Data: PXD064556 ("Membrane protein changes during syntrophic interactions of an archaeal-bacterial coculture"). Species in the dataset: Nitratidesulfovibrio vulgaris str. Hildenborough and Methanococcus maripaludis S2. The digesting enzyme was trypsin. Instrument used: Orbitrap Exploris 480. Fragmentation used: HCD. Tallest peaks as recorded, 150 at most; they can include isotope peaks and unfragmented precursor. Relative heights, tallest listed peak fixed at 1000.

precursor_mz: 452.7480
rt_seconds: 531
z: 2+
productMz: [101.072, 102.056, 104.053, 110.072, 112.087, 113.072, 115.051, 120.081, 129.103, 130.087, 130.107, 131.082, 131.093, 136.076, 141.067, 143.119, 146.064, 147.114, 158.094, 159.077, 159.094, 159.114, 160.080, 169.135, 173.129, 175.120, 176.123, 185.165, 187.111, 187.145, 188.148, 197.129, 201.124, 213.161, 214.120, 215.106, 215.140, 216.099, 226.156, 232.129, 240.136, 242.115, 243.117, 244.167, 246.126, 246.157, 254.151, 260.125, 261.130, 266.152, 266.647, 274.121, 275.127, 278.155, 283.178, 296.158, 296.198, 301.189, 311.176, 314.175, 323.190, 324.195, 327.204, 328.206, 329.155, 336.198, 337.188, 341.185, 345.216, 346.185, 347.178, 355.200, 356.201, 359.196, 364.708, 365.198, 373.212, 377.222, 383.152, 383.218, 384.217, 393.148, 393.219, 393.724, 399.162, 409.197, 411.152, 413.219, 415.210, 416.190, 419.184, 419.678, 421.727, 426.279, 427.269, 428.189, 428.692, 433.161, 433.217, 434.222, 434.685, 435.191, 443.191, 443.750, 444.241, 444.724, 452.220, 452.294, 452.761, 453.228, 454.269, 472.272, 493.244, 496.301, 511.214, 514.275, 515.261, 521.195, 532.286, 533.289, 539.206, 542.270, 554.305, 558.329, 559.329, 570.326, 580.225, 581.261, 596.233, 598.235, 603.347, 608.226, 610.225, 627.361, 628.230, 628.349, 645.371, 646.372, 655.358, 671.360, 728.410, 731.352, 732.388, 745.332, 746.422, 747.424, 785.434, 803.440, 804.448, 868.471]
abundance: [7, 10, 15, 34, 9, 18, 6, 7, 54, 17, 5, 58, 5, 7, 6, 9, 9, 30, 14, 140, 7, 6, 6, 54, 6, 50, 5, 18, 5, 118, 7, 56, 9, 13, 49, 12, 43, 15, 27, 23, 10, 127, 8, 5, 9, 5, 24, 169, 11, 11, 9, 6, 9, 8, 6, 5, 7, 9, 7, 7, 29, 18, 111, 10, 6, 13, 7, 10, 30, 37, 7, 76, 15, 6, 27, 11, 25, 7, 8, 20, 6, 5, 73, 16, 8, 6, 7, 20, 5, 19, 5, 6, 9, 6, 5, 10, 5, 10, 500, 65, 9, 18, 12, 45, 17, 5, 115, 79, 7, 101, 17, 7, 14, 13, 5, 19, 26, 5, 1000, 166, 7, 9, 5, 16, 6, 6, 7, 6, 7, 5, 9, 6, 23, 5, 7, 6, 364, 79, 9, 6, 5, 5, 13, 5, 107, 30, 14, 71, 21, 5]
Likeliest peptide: TGTIVSNGR
Confidence: confident, 99%
Not ruled out: none
Calculated mass: 903.4774 Da
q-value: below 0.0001
Source protein: Isethionate sulfite-lyase (iseG, Q727N1)
Protein positions: 308-316
Residues whose order the peaks leave open: N7-G8
Peak labels: 532.29 -> y5; 433.22 -> y4; 645.37 -> y6; 260.13 -> b3; 533.29 -> y5 13C; 159.08 -> b2; 242.12 -> b3-H2O; 187.15 -> int. TI-CO; 746.42 -> y7; 646.37 -> y6 13C; 355.20 -> b4-H2O; 393.22 -> y8-H2O 2+; 803.44 -> y8; 434.22 -> y4 13C; 131.08 -> a2; 197.13 -> int. TI-H2O; 175.12 -> y1; 215.14 -> int. TI; 346.19 -> y3; 747.42 -> y7 13C; 345.22 -> a4; 323.19 -> y6 2+; 364.71 -> y7-H2O 2+; 515.26 -> y5-NH3; 373.21 -> b4; 232.13 -> a3; 804.45 -> y8 13C; 514.28 -> y5-H2O; 416.19 -> y4-NH3; 185.17 -> int. IV-CO; 393.72 -> y8-H2O 2+ 13C; 356.20 -> b4-H2O 13C; 785.43 -> y8-H2O; 158.09 -> y1-NH3; 213.16 -> int. IV; 261.13 -> b3 13C; 365.20 -> y7-NH3 2+; 266.65 -> y5 2+; 112.09 -> Imm-R-NH3; 243.12 -> b3-H2O 13C; 188.15 -> int. TI-CO 13C; 141.07 -> b2-H2O; 329.16 -> y3-NH3; 628.35 -> y6-NH3; 160.08 -> b2 13C; 728.41 -> y7-H2O; 627.36 -> y6-H2O; 176.12 -> y1 13C; 415.21 -> y4-H2O